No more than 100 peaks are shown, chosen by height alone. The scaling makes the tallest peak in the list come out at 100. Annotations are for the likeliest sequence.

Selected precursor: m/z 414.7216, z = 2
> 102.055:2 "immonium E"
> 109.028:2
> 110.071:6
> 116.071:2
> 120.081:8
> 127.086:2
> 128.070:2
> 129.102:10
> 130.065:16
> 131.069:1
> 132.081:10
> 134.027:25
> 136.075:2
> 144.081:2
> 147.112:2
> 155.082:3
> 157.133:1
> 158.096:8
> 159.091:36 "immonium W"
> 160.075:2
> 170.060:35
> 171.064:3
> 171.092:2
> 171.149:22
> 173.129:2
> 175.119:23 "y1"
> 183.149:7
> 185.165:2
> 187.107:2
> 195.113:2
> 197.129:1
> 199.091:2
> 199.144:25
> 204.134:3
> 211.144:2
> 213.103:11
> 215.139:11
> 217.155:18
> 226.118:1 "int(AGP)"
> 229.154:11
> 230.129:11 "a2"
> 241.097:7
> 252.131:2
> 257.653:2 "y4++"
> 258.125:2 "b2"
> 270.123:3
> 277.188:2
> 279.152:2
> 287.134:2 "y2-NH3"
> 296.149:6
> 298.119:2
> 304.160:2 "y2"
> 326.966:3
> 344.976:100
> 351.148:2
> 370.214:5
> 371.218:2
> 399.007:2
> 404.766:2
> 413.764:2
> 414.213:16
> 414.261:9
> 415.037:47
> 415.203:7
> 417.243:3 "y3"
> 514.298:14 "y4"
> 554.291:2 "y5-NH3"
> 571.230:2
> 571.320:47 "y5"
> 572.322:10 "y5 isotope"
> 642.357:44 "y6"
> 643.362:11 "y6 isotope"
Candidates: {"WAGPIER": "99%"}
Modifications: none
Calculated mass: 827.4290 Da
Precursor error: -0.4 ppm
Observed mass: 827.429 Da
Order not shown by the fragments: none

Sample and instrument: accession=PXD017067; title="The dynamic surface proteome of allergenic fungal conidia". Digestion was done with trypsin. Tandem mass spectra were obtained on Q Exactive.